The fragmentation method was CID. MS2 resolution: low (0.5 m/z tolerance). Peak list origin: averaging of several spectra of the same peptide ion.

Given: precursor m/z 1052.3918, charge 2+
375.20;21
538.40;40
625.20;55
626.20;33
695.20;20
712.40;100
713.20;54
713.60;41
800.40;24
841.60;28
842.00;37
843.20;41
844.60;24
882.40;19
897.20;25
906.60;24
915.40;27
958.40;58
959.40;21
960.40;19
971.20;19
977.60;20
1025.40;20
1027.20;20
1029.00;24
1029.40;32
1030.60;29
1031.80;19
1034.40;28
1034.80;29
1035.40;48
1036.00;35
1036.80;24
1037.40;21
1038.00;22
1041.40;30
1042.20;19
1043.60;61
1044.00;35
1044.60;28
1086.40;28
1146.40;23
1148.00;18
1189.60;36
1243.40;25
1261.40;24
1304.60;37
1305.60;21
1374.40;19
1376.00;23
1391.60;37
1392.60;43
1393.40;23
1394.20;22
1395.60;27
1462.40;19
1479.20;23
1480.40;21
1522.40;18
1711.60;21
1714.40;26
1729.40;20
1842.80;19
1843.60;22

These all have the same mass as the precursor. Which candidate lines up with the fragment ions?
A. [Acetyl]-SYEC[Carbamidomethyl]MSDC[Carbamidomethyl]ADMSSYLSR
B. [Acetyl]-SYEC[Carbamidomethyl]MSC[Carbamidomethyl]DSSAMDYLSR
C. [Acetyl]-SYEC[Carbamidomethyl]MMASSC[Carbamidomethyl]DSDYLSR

Selected: A, [Acetyl]-SYEC[Carbamidomethyl]MSDC[Carbamidomethyl]ADMSSYLSR.

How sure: high
Ions assigned: 375.20 [y3] | 538.40 [y4] | 625.20 [y5] | 712.40 [y6] | 843.20 [y7] | 958.40 [y8] | 1029.40 [y9] | 1189.60 [y10] | 1304.60 [y11] | 1391.60 [y12] | 1522.40 [y13] | 842.00 [y14²⁺] | 906.60 [y15²⁺] | 800.40 [b6] | 915.40 [b7] | 1146.40 [b9] | 1261.40 [b10] | 1392.60 [b11] | 1729.40 [b14] | 1842.80 [b15] | 695.20 [b5-H2O] | 897.20 [b7-H2O] | 1243.40 [b10-H2O] | 1374.40 [b11-H2O] | 1711.60 [b14-H2O] | 1043.60 [parent-H2O²⁺] | 959.40 [y8+i] | 1305.60 [y11+i] | 1393.40 [b11+i]